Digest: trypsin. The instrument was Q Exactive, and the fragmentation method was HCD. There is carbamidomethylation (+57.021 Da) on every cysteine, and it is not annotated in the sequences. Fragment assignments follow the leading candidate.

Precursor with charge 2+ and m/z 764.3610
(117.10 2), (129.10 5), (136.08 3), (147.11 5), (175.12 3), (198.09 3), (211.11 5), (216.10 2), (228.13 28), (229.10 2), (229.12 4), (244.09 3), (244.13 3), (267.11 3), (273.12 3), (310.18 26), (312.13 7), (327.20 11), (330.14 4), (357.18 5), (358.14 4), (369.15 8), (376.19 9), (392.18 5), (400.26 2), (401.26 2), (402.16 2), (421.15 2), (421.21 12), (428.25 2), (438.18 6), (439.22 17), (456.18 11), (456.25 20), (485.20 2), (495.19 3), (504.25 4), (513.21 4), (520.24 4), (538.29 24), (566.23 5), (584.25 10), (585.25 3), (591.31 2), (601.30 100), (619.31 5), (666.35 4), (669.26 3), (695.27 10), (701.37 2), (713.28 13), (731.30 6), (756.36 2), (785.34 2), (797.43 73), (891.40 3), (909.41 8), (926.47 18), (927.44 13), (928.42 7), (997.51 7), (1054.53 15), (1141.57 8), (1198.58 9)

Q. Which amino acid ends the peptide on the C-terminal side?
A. Arginine, symbol R.

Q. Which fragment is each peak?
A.
- y1, 175.12
- y3, 376.19
- y5, 504.25
- y6, 601.30
- y8, 797.43
- y9, 926.47
- y10, 997.51
- y11, 1054.53
- y12, 1141.57
- y13, 1198.58
- b4, 229.10
- b5, 330.14
- b10, 731.30
- b5-H2O, 312.13
- b6-H2O, 369.15
- b7-H2O, 456.18
- b8-H2O, 513.21
- b10-H2O, 713.28
- b12-H2O, 909.41
- internal GGT-H2O, 198.09
- internal GGT, 216.10
- internal ASN, 273.12

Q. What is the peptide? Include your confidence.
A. GGGGTGSGAEPVPGASNR
Chance of being right: 99%

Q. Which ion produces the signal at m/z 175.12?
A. The m/z 175.12 peak is y1, meaning the last residue (R), charge 1+.